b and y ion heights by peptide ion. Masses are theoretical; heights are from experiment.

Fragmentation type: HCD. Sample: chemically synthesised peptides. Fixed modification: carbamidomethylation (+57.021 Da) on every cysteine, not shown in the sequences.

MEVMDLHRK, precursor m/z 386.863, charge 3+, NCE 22
[514.271, 100] = y8(2+)
[449.750, 85] = y7(2+)
[277.182, 30] = y4(2+)
[400.216, 23] = y6(2+)
[261.090, 20] = b2
[668.384, 12] = y5
[440.273, 9] = y3
[799.424, 9] = y6
[553.357, 6] = y4
[220.640, 4] = y3(2+)
[303.214, 4] = y2
[334.696, 4] = y5(2+)
[360.159, 4] = b3
[147.113, 2] = y1
[606.226, 2] = b5

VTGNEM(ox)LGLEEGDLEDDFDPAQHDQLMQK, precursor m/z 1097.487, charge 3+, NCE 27
[1195.589, 100] = y10
[598.298, 95] = y10(2+)
[1265.556, 87] = y22(2+)
[1180.503, 38] = y20(2+)
[931.455, 32] = b9
[1115.981, 30] = y19(2+)
[762.381, 28] = y6
[899.440, 28] = y7
[761.350, 25] = b7
[1051.460, 25] = y18(2+)
[729.346, 20] = y12(2+)
[786.859, 20] = y13(2+)
[1310.616, 20] = y11
[201.123, 18] = b2
[258.145, 18] = b3
[648.266, 18] = b6
[501.230, 17] = b5
[1395.615, 17] = y24(2+)
[275.171, 15] = y2
[406.212, 15] = y3
[519.296, 15] = y4
[1060.498, 15] = b10
[1237.045, 15] = y21(2+)
[372.188, 13] = b4
[844.373, 13] = y14(2+)
[147.113, 7] = y1

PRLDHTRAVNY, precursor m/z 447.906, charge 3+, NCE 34
[580.818, 100] = b10(2+)
[182.081, 79] = y1
[482.272, 71] = b4
[523.796, 48] = b9(2+)
[474.262, 42] = b8(2+)
[438.744, 40] = b7(2+)
[254.161, 15] = b2
[310.169, 11] = b5(2+)
[723.378, 11] = y6
[241.640, 10] = b4(2+)
[296.124, 7] = y2
[619.331, 6] = b5
[622.331, 4] = y5
[360.693, 3] = b6(2+)
[367.245, 2] = b3
[720.379, 2] = b6

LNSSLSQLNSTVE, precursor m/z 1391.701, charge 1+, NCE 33
[730.373, 100] = b7
[228.134, 80] = b2
[402.198, 73] = b4
[515.282, 71] = b5
[315.166, 65] = b3
[843.457, 47] = b8
[602.314, 27] = b6

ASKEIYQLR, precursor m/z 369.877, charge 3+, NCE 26
[416.262, 100] = y3
[288.203, 56] = y2
[579.325, 51] = y4
[821.452, 41] = y6
[529.298, 38] = b5
[175.119, 27] = y1
[692.409, 23] = y5
[416.214, 19] = b4
[518.793, 19] = y8(2+)
[475.277, 13] = y7(2+)
[287.171, 9] = b3
[290.166, 7] = y4(2+)
[159.076, 5] = b2

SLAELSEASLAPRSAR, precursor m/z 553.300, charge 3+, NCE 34
[729.389, 100] = y14(2+)
[572.807, 62] = y11(2+)
[629.349, 58] = y12(2+)
[693.870, 40] = y13(2+)
[201.123, 29] = b2
[464.770, 17] = y9(2+)
[529.291, 12] = y10(2+)
[272.160, 9] = b3
[175.119, 5] = y1
[401.203, 5] = b4
[429.251, 4] = y8(2+)
[586.342, 3] = y5
[329.193, 2] = y6(2+)
[333.188, 2] = y3
[657.379, 2] = y6
[293.675, 1] = y5(2+)
[385.735, 1] = y7(2+)
[857.495, 1] = y8

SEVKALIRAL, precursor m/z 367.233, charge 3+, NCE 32
[656.445, 100] = y6
[472.324, 52] = y4
[585.408, 37] = y5
[359.240, 29] = y3
[784.540, 17] = y7
[217.082, 16] = b2
[392.774, 10] = y7(2+)
[515.282, 6] = b5
[132.102, 3] = y1
[203.139, 2] = y2
[316.150, 2] = b3
[628.366, 1] = b6

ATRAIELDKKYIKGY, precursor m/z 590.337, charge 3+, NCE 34
[870.468, 100] = b8
[642.357, 68] = b6
[367.198, 49] = y3
[182.081, 42] = y1
[645.364, 40] = b11(2+)
[239.103, 39] = y2
[643.345, 37] = y5
[450.271, 31] = y7(2+)
[701.906, 29] = b12(2+)
[563.833, 24] = b10(2+)
[755.441, 21] = b7
[771.440, 21] = y6
[998.563, 20] = b9
[513.314, 19] = b5
[564.327, 18] = y9(2+)
[480.282, 12] = y4
[329.193, 8] = b3
[386.224, 8] = y6(2+)
[765.954, 8] = b13(2+)
[400.230, 7] = b4
[507.785, 6] = y8(2+)
[794.464, 5] = b14(2+)
[173.092, 4] = b2
[1014.562, 4] = y8
[1126.658, 4] = b10
[1127.646, 4] = y9
[321.682, 3] = b6(2+)
[899.535, 3] = y7

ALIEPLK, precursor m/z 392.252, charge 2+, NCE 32
[357.250, 100] = y3
[599.376, 29] = y5
[147.113, 18] = y1
[185.128, 18] = b2
[486.292, 13] = y4
[260.197, 11] = y2
[712.460, 3] = y6